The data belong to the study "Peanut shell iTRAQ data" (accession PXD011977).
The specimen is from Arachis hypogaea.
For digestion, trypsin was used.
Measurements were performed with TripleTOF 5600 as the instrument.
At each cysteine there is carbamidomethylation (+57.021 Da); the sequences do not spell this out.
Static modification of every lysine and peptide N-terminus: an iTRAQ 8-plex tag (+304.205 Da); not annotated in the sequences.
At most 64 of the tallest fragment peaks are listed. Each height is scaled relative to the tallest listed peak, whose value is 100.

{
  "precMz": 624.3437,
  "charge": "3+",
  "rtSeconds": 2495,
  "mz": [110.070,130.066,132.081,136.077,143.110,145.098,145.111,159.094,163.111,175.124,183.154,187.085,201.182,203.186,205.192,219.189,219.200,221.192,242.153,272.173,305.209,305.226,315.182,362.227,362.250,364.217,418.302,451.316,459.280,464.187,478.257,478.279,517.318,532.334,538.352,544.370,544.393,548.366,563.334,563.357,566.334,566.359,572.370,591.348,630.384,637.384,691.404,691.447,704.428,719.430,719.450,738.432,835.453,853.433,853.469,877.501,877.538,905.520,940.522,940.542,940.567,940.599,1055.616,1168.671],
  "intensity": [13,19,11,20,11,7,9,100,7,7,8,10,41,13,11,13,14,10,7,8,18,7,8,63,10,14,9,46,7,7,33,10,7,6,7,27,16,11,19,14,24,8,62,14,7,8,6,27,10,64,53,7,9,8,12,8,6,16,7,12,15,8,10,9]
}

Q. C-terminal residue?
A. Lysine, symbol K.

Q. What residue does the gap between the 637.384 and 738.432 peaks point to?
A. Between the peaks lies a gap of 101.048, matching threonine (T), for which the residue mass is 101.048.

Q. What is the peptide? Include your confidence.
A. GPLFWIDTADK
Chance of being right: 99%

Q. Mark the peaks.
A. {"immonium W": 159.09, "whole tag": 305.21, "b1": 362.23, "y1": 451.32, "b2": 459.28, "a3": 544.37, "y2": 566.33, "b3": 572.37, "y3": 637.38, "a4": 691.45, "b4": 719.43, "y4": 738.43, "y5-H2O": 835.45, "y5": 853.47, "b5": 905.52}

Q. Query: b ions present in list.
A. b1, b2, b3, b4 and b5.